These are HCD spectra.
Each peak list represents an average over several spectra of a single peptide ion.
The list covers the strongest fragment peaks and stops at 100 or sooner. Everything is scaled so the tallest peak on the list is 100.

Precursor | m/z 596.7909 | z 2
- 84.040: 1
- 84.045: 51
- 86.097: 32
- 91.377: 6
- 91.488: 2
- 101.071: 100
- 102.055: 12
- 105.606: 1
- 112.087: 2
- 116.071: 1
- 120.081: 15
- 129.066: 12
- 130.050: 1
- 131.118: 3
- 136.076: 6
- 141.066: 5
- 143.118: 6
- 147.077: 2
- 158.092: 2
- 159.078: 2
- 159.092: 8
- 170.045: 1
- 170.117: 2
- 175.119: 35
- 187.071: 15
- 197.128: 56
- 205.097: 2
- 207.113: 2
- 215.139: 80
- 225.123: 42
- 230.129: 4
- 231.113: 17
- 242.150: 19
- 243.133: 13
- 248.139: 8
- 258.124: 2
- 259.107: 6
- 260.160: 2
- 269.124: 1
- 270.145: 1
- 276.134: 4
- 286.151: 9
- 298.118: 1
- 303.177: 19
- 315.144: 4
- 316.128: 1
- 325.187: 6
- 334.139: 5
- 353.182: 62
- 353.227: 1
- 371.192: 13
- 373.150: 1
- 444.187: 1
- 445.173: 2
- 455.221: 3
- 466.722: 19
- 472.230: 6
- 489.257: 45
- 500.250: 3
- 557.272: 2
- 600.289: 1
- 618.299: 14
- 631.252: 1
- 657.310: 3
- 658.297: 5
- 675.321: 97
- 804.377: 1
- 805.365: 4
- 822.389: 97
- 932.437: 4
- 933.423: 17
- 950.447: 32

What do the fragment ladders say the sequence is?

In neutral form, the 2+ precursor at m/z 596.7909 has a mass of 1191.567 Da.

From the C-terminus, the y series, with water plus one proton (19.018) as its origin:
y1 175.119: +156.101 = R
y2 303.177: +128.058 = Q
y3 489.257: +186.080 = W
y4 618.299: +129.042 = E
y5 675.321: +57.022 = G
y6 822.389: +147.068 = F
y7 950.447: +128.058 = Q
Last y ion to whole peptide (MH+): 242.13 = a gap that fits E + L/I, or K + N (order open)

b series, N-terminal residue first, counted from a proton (1.007):
b2 243.133: +242.126 = a gap that fits E + L/I, or K + N (order open)
b3 371.192: +128.059 = Q

Result: [242.126 Da]QFGEWQR, incomplete where a mass is shown.

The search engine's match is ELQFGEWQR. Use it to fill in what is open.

Gap 242.126 -> EL (242.127)
Whole peptide: calculated 1191.567 Da, measured 1191.567.

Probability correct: 99%
Assignments: 84.05 (imm(E-H2O)), 86.10 (imm(L/I)), 101.07 (imm(Q)), 102.06 (a1), 112.09 (imm(R-NH3)), 120.08 (imm(F)), 158.09 (y1-NH3), 159.08 (int(GE-CO)), 159.09 (imm(W)), 175.12 (y1), 187.07 (int(GE)), 205.10 (int(FG)), 215.14 (a2), 225.12 (b2-H2O), 242.15 (int(LQ)), 243.13 (b2), 248.14 (int(QF-CO)), 276.13 (int(QF)), 286.15 (y2-NH3), 298.12 (int(EW-H2O)), 303.18 (y2), 315.14 (int(WQ)), 316.13 (int(EW)), 334.14 (int(FGE)), 353.18 (b3-H2O), 371.19 (b3), 373.15 (int(GEW)), 444.19 (int(EWQ)), 466.72 (y7-H2O 2+), 472.23 (y3-NH3), 489.26 (y3), 500.25 (b4-H2O), 557.27 (b5-H2O), 600.29 (y4-H2O), 618.30 (y4), 657.31 (y5-H2O), 658.30 (y5-NH3), 675.32 (y5), 804.38 (y6-H2O), 805.37 (y6-NH3), 822.39 (y6), 932.44 (y7-H2O), 933.42 (y7-NH3), 950.45 (y7)